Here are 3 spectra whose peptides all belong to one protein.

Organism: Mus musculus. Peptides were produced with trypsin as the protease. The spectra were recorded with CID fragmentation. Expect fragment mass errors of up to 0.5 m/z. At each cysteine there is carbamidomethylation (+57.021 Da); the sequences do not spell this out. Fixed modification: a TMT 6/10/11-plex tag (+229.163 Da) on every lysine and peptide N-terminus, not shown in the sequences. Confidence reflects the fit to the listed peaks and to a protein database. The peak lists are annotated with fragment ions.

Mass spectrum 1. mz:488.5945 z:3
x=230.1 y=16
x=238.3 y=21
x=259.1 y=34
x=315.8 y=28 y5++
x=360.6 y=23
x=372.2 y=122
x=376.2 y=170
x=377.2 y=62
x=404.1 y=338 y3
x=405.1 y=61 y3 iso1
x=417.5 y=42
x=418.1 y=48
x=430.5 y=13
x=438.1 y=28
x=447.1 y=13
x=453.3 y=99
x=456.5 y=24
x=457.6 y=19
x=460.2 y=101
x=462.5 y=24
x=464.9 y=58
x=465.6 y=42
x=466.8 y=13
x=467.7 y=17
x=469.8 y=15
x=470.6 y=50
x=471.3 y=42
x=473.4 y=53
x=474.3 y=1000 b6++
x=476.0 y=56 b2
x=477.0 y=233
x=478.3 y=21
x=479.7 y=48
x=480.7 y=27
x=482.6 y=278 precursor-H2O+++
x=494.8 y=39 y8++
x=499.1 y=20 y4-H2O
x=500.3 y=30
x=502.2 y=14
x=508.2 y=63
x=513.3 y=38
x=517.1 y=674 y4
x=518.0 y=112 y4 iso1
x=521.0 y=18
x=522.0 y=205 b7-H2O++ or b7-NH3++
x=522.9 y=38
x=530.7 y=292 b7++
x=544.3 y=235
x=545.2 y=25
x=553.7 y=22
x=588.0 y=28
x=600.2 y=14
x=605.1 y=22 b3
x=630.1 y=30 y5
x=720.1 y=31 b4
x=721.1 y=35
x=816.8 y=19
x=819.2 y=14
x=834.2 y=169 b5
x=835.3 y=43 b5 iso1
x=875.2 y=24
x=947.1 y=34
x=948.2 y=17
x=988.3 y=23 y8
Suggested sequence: VFEDNLLNDR - 98%

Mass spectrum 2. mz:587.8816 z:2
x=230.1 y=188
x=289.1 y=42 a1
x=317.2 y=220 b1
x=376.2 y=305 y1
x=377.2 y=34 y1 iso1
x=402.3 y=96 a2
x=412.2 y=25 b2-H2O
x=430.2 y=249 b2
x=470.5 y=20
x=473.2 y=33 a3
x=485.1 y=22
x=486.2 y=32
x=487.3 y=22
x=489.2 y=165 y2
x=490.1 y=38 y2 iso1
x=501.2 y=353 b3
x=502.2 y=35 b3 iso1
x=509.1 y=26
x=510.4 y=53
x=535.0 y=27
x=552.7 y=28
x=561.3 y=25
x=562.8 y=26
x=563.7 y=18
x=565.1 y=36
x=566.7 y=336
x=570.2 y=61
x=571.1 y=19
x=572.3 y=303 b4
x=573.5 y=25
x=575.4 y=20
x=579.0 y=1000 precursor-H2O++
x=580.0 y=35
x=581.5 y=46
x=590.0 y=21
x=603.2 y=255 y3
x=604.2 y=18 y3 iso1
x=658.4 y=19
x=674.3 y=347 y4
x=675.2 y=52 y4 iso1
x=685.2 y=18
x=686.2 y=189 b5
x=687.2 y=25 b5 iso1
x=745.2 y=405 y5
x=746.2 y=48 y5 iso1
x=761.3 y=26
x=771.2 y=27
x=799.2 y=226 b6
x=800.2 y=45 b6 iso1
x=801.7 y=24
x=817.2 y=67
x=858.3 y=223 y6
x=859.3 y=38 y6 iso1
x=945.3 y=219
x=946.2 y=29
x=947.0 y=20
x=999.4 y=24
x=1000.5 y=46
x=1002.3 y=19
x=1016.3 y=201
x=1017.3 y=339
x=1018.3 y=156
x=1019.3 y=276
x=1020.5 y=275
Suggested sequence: SLAANLK - 98%

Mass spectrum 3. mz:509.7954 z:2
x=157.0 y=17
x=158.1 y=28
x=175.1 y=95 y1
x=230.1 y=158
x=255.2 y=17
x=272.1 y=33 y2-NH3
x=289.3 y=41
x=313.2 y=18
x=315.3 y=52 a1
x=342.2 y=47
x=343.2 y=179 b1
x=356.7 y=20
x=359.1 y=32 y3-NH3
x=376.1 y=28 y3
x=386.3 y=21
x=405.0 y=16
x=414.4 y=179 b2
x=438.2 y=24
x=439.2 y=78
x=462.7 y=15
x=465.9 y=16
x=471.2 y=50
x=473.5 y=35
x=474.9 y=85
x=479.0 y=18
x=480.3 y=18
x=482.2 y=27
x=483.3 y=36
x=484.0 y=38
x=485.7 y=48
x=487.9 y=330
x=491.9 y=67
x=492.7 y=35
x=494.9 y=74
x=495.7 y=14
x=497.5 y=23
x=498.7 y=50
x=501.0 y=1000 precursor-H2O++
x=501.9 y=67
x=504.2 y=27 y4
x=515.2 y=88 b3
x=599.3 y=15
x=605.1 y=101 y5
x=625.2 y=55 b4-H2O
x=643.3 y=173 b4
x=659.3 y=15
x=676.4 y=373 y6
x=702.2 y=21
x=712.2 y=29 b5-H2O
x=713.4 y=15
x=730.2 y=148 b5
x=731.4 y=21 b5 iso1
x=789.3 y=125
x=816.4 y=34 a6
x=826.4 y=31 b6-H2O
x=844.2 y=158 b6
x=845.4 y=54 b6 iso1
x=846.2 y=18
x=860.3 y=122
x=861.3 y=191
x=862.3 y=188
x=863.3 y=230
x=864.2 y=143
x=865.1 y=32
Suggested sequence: LATQSNR - 99%

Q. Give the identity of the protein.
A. Tubulin-specific chaperone D (Tbcd, Q8BYA0).

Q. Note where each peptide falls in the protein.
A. SLAANLK (324-330), LATQSNR (637-643), VFEDNLLNDR (1032-1041).

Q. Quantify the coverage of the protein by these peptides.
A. 24 of 1196 residues; coverage 2%.